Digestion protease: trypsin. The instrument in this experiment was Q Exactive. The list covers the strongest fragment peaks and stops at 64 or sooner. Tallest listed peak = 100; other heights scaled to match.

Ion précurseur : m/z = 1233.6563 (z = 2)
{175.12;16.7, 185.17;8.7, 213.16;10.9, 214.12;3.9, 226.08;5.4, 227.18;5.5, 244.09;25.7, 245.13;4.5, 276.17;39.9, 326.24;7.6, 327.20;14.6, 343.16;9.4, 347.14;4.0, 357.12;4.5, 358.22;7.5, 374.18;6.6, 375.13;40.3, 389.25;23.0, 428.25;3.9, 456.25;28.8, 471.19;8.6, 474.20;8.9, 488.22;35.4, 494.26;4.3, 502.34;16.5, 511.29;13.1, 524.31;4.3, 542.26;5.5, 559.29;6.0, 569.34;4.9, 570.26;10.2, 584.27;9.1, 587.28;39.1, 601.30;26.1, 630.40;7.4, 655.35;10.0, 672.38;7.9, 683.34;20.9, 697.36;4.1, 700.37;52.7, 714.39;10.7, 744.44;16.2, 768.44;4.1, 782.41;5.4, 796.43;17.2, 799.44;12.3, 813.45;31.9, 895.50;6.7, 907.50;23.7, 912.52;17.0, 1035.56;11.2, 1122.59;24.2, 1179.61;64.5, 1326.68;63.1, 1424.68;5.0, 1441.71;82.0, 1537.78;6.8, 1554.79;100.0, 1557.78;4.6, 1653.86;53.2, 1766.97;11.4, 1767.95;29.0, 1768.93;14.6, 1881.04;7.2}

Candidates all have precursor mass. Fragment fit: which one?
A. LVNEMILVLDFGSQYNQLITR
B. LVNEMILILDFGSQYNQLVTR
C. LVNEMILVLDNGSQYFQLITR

Option A. b and y ions matched: 21 for A, 10 for B and 17 for C.

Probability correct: 99%
Fragment matches: y1+ = 175.12; y2+ = 276.17; y3+ = 389.25; y4+ = 502.34; y5+ = 630.40; y6+ = 744.44; y7+ = 907.50; y8+ = 1035.56; y9+ = 1122.59; y10+ = 1179.61; y11+ = 1326.68; y12+ = 1441.71; y13+ = 1554.79; y14+ = 1653.86; b2+ = 213.16; b3+ = 327.20; b4+ = 456.25; b5+ = 587.28; b6+ = 700.37; b7+ = 813.45; b8+ = 912.52; y12-NH3+ = 1424.68; b5-NH3+ = 570.26; b6-NH3+ = 683.34; b7-NH3+ = 796.43; b8-NH3+ = 895.50; a2+ = 185.17; a4+ = 428.25; a5+ = 559.29; a6+ = 672.38; int VN = 214.12; int NE-H2O = 226.08; int IL = 227.18; int NE = 244.09; int MI = 245.13; int ILV = 326.24; int VNE = 343.16; int NEM-H2O = 357.12; int MIL = 358.22; int EMI = 374.18; int NEM = 375.13; int VNEM = 474.20; int NEMI = 488.22